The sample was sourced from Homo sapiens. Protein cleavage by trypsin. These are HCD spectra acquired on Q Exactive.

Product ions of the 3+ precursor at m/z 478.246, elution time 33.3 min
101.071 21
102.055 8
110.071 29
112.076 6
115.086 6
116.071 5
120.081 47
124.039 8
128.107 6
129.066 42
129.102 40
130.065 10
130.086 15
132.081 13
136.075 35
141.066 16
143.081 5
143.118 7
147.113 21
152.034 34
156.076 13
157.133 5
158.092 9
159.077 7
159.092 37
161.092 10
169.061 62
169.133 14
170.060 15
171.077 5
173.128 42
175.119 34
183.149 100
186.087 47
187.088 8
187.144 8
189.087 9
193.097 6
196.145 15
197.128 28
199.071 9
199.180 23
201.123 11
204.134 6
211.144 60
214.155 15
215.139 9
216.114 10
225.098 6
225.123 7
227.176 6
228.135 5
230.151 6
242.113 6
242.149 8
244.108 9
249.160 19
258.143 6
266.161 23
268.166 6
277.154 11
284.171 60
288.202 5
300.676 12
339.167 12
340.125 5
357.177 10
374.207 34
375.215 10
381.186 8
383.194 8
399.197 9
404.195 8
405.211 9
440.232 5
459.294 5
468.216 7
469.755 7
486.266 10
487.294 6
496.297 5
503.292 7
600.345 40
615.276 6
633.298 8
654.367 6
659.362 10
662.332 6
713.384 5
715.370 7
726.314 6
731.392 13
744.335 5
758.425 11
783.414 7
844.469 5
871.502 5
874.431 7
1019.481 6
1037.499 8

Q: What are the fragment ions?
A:
b2-17: 169.061
y2: 284.171
imm. F: 120.081
b2: 186.087
y1-18: 129.102
imm. Y: 136.075
int PIY: 374.207
imm. H: 110.071
y2-18: 266.161
imm. Q: 101.071
y1: 147.113
y1-17: 130.086
a2: 158.092
y3: 399.197
int YIQ: 405.211
y8: 1037.499
y5: 633.298
y6^2+: 381.186
y7: 874.431
y4-18: 468.216
int PIYI: 487.294
y6-17: 744.335
int SN(+0.98)H: 340.125

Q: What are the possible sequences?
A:
#1 GQPIYIQFSN(+0.98)HK | secure

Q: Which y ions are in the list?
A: y1, y2, y3, y5, y6, y7 and y8.